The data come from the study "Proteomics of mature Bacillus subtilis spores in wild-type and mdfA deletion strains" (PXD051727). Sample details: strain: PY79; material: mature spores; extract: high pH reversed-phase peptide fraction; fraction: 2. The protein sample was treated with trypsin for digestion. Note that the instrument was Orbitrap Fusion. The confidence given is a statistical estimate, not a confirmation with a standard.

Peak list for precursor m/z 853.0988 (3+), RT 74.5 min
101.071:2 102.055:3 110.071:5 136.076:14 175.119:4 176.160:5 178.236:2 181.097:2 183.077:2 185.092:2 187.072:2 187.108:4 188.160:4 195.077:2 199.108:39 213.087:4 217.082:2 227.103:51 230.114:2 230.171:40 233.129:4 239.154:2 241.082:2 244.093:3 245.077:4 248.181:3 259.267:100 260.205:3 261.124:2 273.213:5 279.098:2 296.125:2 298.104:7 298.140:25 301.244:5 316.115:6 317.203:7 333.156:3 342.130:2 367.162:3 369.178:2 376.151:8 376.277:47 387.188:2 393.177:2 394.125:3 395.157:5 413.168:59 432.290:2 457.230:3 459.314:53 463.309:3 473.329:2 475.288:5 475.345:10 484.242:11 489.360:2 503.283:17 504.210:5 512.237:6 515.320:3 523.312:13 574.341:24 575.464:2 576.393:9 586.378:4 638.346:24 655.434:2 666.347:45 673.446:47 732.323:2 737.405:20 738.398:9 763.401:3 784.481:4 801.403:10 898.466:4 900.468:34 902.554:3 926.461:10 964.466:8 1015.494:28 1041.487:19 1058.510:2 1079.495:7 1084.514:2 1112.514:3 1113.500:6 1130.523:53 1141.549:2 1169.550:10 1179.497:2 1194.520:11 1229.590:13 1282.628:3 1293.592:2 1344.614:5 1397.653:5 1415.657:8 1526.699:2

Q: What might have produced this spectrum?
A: [+229.1629]-SWYPYDQLDEETQPTVK[+229.1629]
Confidence: 99%

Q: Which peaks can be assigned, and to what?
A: 101.071 immonium Q | 102.055 immonium E | 136.076 immonium Y | 230.171 tag ion | 317.203 b1 | 376.151 int. PYD | 376.277 y1 | 475.288 a2 | 475.345 y2 | 503.283 b2 | 504.210 int. PYDQ | 576.393 y3 | 655.434 y4-H2O | 666.347 b3 | 673.446 y4 | 732.323 int. PYDQLD | 763.401 b4 | 784.481 y5-NH3 | 898.466 a5 | 902.554 y6 | 926.461 b5 | 1041.487 b6 | 1141.549 a7 | 1169.550 b7 | 1282.628 b8 | 1397.653 b9 | 1526.699 b10

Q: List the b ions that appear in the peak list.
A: b1, b2, b3, b4, b5, b6, b7, b8, b9 and b10.

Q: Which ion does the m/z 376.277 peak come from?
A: Ion: y1. m/z: 376.277. Corresponds to the last residue (K), charge 1+.

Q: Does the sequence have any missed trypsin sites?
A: There are none.

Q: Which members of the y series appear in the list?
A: y1, y2, y3, y4 and y6.